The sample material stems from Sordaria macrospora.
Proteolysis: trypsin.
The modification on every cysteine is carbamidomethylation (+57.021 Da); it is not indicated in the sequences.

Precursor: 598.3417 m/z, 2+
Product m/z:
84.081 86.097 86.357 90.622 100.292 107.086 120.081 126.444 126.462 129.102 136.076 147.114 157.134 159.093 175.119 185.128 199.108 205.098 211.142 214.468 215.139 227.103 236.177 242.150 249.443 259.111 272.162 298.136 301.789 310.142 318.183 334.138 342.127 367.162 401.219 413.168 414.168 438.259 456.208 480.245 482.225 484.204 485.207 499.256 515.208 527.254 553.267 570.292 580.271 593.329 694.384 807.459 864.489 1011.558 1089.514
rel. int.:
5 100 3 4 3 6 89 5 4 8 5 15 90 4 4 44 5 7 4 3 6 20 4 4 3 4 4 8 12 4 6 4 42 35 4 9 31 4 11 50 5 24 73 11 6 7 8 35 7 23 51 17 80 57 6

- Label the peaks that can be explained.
  147.114 [y1] | 310.142 [y2] | 367.162 [y3] | 480.245 [y4] | 593.329 [y5] | 694.384 [y6] | 807.459 [y7] | 864.489 [y8] | 1011.558 [y9] | 185.128 [b2] | 129.102 [y1-H2O] | 157.134 [a2] | 205.098 [int. FG] | 215.139 [int. LT] | 272.162 [int. GLT] | 318.183 [int. LFG] | 84.081 [immonium K-NH3] | 86.097 [immonium L/I] | 120.081 [immonium F]

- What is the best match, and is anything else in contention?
  ALFGLTILGM[Dioxidation]K
Estimated confidence: 90%